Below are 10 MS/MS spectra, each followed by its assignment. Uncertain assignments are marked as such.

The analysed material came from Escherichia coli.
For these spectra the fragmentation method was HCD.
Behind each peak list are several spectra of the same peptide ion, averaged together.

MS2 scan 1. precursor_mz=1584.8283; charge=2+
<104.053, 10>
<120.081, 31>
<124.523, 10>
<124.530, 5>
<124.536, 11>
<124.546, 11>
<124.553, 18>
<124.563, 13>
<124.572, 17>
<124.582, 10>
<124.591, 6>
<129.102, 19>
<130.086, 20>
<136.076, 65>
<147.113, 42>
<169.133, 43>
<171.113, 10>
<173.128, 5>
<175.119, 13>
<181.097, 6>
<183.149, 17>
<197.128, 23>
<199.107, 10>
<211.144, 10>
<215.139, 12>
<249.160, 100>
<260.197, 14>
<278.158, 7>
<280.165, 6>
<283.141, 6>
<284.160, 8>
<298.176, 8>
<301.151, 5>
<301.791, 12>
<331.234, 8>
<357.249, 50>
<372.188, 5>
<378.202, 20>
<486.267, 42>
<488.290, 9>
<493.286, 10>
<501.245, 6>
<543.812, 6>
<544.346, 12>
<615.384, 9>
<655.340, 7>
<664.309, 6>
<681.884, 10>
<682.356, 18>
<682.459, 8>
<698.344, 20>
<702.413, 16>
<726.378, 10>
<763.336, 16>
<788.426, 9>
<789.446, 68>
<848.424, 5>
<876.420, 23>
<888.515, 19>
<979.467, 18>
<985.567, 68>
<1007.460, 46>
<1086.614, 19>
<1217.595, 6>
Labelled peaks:
mz,ion
129.102,y1-H2O
130.086,y1-NH3
136.076,imm. Y
147.113,y1
260.197,y2
280.165,int. TPV-H2O
284.160,int. PVS
298.176,int. TPV
331.234,y3
378.202,int. YLT
544.346,y6
615.384,y7
681.884,y14 2+
702.413,y8
789.446,y9
888.515,y10
985.567,y11
1086.614,y12
Putative IDs:
1. VVYNSRT[Phospho]DKPWPVALYLTPVSSAGGVAIK: low
2. VVYNS[Phospho]RTDKPWPVALYLTPVSSAGGVAIK: very low
Too few site-determining ions to place the modification firmly.

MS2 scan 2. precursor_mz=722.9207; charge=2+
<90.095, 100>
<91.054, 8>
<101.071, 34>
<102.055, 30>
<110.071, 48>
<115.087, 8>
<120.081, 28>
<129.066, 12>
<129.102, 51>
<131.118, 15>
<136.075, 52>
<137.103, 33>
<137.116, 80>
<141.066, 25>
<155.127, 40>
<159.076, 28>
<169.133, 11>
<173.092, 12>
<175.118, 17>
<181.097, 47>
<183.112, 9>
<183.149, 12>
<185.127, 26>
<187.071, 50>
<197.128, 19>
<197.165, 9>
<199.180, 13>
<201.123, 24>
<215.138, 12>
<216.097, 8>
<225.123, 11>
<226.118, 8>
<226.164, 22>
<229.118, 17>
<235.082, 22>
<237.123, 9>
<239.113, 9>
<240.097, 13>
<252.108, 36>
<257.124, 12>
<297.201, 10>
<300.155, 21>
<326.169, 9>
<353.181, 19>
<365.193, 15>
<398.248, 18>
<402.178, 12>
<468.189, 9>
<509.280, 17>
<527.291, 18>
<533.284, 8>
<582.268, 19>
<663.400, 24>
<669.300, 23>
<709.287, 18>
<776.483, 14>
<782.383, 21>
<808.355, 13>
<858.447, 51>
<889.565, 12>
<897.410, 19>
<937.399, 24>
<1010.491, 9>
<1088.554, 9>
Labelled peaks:
mz,ion
101.071,imm. Q
102.055,imm. E
137.116,y1-H2O
155.127,y1
159.076,a2
187.071,b2
226.164,y2
297.201,y3
300.155,b3
398.248,y4
509.280,y5-H2O
527.291,y5
663.400,y6
776.483,y7
889.565,y8
Putative IDs:
1. GELQQLIK[Label:13C(6)15N(2)]ETAAK[Label:13C(6)15N(2)]: high
Molecular formula: C50[13C]12H109N13[15N]4O21 | Matched intensity: 29%

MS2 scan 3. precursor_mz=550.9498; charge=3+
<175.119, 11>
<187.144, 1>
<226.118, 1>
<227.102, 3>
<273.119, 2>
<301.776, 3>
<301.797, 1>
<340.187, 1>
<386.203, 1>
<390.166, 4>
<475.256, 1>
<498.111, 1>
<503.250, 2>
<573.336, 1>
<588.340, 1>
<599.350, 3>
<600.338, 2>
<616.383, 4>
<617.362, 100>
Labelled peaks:
mz,ion
175.119,y1
273.119,y2-NH3
340.187,b3
386.203,y3-NH3
599.350,y5-H2O
600.338,y5-NH3
617.362,y5
Putative IDs:
1. ELPLTES[Phospho]LALTIDR: very low
2. ELPLT[Phospho]ESLALTIDR: very low
Too few site-determining ions to place the modification firmly.

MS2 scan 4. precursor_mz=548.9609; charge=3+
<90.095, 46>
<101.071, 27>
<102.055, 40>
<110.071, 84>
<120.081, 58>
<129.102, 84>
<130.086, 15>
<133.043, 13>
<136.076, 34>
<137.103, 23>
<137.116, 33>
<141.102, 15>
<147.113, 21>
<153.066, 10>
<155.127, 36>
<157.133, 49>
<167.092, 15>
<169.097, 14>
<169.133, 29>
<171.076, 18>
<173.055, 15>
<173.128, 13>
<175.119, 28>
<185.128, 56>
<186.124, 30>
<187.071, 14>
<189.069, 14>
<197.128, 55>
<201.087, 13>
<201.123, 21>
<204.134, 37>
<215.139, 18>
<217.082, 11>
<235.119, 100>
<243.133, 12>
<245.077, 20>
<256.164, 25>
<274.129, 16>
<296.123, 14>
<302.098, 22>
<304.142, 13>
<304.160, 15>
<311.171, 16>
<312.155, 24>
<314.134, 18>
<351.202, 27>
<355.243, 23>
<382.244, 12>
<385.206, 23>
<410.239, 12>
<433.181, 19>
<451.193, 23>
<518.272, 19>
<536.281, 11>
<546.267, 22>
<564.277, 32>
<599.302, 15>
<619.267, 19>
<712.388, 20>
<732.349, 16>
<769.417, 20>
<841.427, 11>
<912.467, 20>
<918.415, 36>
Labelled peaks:
mz,ion
102.055,imm. E
110.071,imm. H
137.116,y1-H2O
155.127,y1
235.119,b2
296.123,int. PSE-H2O
302.098,int. GDE
304.142,b3-H2O
314.134,int. PSE
355.243,y3
433.181,b4-H2O
451.193,b4
536.281,a5
546.267,b5-H2O
564.277,b5
769.417,y7
Putative IDs:
1. HPSEIVNVGDEITVK[Label:13C(6)15N(2)]: high
Molecular formula: C65[13C]6H117N17[15N]2O25 | Matched intensity: 31%

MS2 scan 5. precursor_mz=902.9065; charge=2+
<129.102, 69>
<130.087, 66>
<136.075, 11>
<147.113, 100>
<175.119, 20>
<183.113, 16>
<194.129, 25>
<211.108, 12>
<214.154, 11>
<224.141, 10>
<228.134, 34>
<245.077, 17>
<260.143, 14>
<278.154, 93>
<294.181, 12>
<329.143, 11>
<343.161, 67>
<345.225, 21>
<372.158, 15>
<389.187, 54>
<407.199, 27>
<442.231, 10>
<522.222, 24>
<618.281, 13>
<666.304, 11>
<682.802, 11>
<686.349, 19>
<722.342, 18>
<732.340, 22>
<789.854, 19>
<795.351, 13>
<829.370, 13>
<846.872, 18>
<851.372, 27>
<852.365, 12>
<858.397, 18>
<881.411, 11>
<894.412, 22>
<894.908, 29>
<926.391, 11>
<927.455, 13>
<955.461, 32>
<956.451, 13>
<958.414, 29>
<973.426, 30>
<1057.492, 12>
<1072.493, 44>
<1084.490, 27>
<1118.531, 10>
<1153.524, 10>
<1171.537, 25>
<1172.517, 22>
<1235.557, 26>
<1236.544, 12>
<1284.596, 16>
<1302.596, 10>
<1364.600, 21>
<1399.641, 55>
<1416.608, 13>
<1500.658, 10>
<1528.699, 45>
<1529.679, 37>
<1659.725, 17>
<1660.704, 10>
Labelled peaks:
mz,ion
129.102,y1-H2O
130.087,y1-NH3
136.075,imm. Y
147.113,y1
214.154,a2
224.141,b2-H2O
294.181,y2
372.158,b3-NH3
389.187,b3
686.349,y5
858.397,y7
973.426,y8
1072.493,y9
1302.596,y11
1659.725,y14-NH3
1660.704,y14-NH3 iso1
Putative IDs:
1. QLM[Oxidation]NETVDGDYQTFK: high
Molecular formula: C77H117N19O29S | Matched intensity: 32%

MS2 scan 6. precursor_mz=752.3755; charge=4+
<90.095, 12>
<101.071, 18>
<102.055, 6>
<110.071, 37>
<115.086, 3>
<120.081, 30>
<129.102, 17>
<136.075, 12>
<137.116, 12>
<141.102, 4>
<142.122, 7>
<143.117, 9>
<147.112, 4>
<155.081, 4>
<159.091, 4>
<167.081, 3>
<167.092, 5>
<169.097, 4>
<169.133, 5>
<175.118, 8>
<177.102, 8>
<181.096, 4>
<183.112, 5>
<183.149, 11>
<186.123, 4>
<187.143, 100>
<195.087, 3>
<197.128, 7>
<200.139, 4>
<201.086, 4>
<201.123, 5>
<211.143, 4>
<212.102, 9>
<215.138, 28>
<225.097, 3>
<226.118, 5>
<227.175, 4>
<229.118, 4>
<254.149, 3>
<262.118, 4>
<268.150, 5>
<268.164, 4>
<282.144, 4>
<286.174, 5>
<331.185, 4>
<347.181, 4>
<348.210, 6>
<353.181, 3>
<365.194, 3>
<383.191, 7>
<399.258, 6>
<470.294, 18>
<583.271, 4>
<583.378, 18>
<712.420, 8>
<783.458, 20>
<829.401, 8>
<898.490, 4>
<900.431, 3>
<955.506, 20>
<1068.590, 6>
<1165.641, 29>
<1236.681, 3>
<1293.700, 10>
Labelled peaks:
mz,ion
102.055,imm. E
110.071,imm. H
120.081,imm. F
187.143,a2
197.128,b2-H2O
215.138,b2
226.118,int. GAP
262.118,int. GFG
268.164,int. PLG
286.174,int. ALT
383.191,int. PLGD
399.258,int. IALT
583.271,int. PLGDAE
Putative IDs:
1. TIIGFGSPN[Deamidated]K[Deamidated]AGTHDSHGAPLGDAEIALTR[Deamidated]: low

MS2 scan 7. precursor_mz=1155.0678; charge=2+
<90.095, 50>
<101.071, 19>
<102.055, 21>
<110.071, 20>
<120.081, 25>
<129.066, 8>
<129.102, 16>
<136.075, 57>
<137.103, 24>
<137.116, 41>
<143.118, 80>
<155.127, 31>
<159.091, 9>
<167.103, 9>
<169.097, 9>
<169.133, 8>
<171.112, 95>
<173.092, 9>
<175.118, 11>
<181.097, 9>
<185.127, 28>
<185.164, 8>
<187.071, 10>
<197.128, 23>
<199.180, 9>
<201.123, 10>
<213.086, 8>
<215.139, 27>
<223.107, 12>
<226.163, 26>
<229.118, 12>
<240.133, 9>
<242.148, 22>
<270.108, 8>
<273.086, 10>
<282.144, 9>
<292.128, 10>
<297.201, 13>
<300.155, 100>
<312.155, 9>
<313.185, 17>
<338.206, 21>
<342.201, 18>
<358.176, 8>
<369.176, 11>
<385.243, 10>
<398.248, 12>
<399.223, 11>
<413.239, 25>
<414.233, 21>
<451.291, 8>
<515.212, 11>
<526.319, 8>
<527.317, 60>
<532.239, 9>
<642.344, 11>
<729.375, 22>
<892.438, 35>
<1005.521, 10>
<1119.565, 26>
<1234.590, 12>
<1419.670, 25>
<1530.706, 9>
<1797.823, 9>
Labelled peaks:
mz,ion
101.071,imm. Q
102.055,imm. E
129.066,int. AG
136.075,imm. Y
143.118,a2
171.112,b2
173.092,int. TA
185.127,y1
197.128,int. LT-H2O
201.123,int. DL-CO
215.139,int. LT
229.118,int. DL
242.148,y2
282.144,b3-H2O
292.128,int. YQ
300.155,b3
313.185,y3
342.201,int. EIV
385.243,a4
413.239,b4
414.233,y4
527.317,y5
642.344,y6
729.375,y7
892.438,y8
1005.521,y9
1119.565,y10
1234.590,y11
1419.670,y13
1530.706,y14-NH3
1797.823,y16
Putative IDs:
1. GIEIVSYQGQDNIYSDLTAGR[Label:13C(6)15N(4)]: high
Molecular formula: C93[13C]6H155N23[15N]4O36 | Matched intensity: 64%

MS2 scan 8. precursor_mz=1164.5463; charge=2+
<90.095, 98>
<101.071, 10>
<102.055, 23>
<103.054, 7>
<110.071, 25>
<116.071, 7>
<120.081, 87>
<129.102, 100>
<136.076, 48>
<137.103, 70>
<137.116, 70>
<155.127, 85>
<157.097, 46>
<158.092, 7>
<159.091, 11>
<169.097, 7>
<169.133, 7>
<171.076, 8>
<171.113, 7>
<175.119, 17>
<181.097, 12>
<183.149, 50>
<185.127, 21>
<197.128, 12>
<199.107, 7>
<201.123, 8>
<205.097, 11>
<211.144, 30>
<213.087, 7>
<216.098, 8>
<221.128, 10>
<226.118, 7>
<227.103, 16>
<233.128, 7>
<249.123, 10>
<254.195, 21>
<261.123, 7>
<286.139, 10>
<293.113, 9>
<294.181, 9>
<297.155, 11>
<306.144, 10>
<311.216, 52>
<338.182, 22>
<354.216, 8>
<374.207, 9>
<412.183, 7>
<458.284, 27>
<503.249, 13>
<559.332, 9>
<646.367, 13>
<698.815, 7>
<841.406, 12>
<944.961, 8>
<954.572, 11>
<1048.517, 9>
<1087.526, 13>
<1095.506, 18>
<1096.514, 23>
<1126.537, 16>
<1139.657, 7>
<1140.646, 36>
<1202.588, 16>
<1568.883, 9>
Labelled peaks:
mz,ion
102.055,imm. E
120.081,imm. F
129.102,a2
136.076,imm. Y
157.097,b2
159.091,imm. W
286.139,b3
306.144,int. TFG
374.207,int. PIY
503.249,int. EPIY
Putative IDs:
1. GVEPIYETM[Carbamidomethyl]PGWSE[Carbamidomethyl]STFGVK: very low
2. GVEPIYE[Carbamidomethyl]TM[Carbamidomethyl]PGWSESTFGVK: very low
Too few site-determining ions to place the modification firmly.

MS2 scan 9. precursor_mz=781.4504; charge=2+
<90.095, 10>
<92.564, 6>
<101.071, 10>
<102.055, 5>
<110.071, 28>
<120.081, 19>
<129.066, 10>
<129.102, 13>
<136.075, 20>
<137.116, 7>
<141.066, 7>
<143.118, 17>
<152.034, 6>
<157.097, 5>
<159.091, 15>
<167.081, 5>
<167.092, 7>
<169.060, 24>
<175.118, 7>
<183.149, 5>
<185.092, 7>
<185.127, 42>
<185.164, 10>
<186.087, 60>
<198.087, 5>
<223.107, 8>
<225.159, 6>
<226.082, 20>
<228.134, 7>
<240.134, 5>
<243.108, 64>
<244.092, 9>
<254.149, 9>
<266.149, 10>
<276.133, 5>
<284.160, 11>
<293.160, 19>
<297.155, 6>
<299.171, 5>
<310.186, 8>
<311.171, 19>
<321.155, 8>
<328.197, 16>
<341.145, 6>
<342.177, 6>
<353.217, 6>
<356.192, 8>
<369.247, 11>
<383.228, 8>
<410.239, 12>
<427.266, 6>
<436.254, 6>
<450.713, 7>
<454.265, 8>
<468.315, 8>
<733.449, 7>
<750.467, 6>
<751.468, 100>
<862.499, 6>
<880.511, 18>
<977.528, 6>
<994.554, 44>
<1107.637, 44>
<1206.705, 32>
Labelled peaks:
mz,ion
101.071,imm. Q
102.055,imm. E
157.097,int. PS-CO
167.081,int. PS-H2O
169.060,b2-NH3
185.092,int. PS
185.127,y1
186.087,b2
226.082,b3-NH3
228.134,int. LN
243.108,b3
244.092,int. NE
266.149,int. PSV-H2O
284.160,int. PSV
299.171,int. QGI
328.197,a4
341.145,int. NEP
356.192,b4
369.247,y3
383.228,int. PSVV
454.265,int. PSVVA
468.315,y4
751.468,y7
862.499,y8-H2O
880.511,y8
994.554,y9
1107.637,y10
1206.705,y11
Putative IDs:
1. GQGIVLNEPSVVAIR[Label:13C(6)15N(4)]: high
Molecular formula: C62[13C]6H118N16[15N]4O21 | Matched intensity: 63%

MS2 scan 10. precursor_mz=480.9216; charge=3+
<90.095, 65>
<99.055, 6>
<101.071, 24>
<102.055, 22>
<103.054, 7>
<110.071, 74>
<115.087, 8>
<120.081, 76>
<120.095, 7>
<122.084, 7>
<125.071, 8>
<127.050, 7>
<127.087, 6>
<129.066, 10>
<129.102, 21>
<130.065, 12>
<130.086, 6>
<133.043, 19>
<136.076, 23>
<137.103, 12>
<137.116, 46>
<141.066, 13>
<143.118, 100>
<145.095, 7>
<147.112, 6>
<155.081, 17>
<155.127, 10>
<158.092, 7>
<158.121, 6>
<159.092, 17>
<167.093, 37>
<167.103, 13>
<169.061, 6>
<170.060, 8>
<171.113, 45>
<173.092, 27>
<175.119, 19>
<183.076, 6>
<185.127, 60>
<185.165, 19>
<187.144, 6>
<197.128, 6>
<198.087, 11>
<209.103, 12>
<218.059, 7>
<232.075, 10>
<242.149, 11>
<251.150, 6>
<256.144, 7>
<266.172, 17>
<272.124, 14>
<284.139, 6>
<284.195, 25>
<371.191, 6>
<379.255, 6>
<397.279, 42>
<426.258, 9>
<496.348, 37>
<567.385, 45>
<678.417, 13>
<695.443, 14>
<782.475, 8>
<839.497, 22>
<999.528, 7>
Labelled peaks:
mz,ion
101.071,imm. Q
102.055,imm. E
133.043,imm. C(cam)
143.118,a2
171.113,b2
185.127,y1
242.149,b3
272.124,int. AEA
284.195,y2
371.191,b4
397.279,y3
496.348,y4
567.385,y5
678.417,y6-NH3
695.443,y6
782.475,y7
839.497,y8
999.528,y9
Putative IDs:
1. AVAEAC[Carbamidomethyl]GSQAVIVR[Label:13C(6)15N(4)]: high
Molecular formula: C53[13C]6H103N15[15N]4O20S | Matched intensity: 42%